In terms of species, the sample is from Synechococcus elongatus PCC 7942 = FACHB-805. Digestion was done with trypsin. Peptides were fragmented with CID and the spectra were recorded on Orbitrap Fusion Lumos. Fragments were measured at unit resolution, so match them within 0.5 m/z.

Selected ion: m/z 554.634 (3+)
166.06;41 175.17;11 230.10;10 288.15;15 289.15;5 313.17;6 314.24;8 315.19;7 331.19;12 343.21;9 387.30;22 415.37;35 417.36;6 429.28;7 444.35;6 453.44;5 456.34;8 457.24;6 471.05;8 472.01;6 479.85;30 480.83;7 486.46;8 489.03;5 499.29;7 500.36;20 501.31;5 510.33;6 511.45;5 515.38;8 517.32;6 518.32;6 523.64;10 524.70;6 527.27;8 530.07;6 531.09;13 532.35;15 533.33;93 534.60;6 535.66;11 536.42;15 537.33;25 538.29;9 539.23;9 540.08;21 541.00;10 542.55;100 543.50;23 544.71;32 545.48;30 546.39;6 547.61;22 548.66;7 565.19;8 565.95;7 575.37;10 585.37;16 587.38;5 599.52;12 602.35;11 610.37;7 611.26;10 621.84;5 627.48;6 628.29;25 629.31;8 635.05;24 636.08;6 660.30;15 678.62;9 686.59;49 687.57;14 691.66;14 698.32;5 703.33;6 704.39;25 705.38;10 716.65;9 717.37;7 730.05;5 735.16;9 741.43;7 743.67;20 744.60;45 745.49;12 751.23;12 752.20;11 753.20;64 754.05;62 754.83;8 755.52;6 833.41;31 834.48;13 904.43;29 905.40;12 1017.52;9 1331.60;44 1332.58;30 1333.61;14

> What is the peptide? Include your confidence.
(+229.16)-ITMEEAIQADRR
Chance of being right: 99%

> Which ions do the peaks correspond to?
- 744.60: b_11++
- 1331.60: b_10
- 166.06: y_2++
- 415.37: y_7++
- 544.71: y_9++
- 833.41: b_5
- 1332.58: b_10 13C
- 479.85: y_8++
- 904.43: b_6
- 628.29: y_5-NH3
- 704.39: b_4
- 500.36: b_7-H2O++ or y_4-NH3
- 660.30: y_11++
- 834.48: b_5 13C
- 331.19: y_2
- 905.40: b_6 13C
- 175.17: y_1
- 705.38: b_4 13C
- 575.37: b_3
- 1017.52: b_7
- 343.21: b_1
- 629.31: y_5-NH3 13C
- 499.29: y_4-H2O
- 741.43: y_6-NH3
- 429.28: y_3-NH3
- 313.17: y_2-H2O
- 517.32: y_4
- 444.35: b_2

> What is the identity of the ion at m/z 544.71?
Ion y_9++ is the peak at m/z 544.71: the last 9 residues (EEAIQADRR), charge 2+.

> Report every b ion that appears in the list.
b1, b2, b3, b4, b5, b6, b7, b10 and b11.

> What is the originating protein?
Protein Thf1 (thf1, Q31MY4), residues 205 to 216.

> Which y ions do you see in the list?
y1, y2, y4, y7, y8, y9 and y11.